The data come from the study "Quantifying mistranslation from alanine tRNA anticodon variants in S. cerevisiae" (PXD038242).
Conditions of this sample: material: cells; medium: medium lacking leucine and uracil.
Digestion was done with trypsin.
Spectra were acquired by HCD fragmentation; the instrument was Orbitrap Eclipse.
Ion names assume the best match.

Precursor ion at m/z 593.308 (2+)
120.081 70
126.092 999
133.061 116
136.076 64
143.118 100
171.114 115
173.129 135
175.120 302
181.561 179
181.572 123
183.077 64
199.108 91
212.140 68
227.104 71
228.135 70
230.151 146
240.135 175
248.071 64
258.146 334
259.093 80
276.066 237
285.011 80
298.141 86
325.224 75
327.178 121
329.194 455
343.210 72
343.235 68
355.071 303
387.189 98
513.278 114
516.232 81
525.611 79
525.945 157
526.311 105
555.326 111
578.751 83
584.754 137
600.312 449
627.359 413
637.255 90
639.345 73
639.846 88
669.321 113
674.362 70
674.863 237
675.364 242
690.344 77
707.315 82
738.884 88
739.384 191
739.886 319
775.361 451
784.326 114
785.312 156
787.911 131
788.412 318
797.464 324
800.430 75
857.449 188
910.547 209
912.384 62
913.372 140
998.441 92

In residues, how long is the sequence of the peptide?
Residues: 9.

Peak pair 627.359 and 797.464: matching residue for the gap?
Subtraction gives 170.105, which matches the residue mass of lysine (K) with acetylation (170.106).

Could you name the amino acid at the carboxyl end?
Arginine, written R.

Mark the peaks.
126.092 -> K(ac)-NH3 immonium, 143.118 -> K(ac) immonium, 175.120 -> y_1, 248.071 -> a_2, 276.066 -> b_2, 526.311 -> y_4, 627.359 -> y_5, 797.464 -> y_6, 910.547 -> y_7

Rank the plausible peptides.
- DC[+57.0215]LK[+42.0106]TTLHR, probability 0.99

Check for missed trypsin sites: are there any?
None were missed.

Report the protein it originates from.
Serine/threonine-protein phosphatase 2A 56 kDa regulatory subunit delta isoform (RTS1, P38903), residues 429 to 437.

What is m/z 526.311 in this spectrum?
The peak at m/z 526.311 belongs to y_4, i.e. the last 4 residues (TLHR), charge 1+.

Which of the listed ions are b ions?
b2.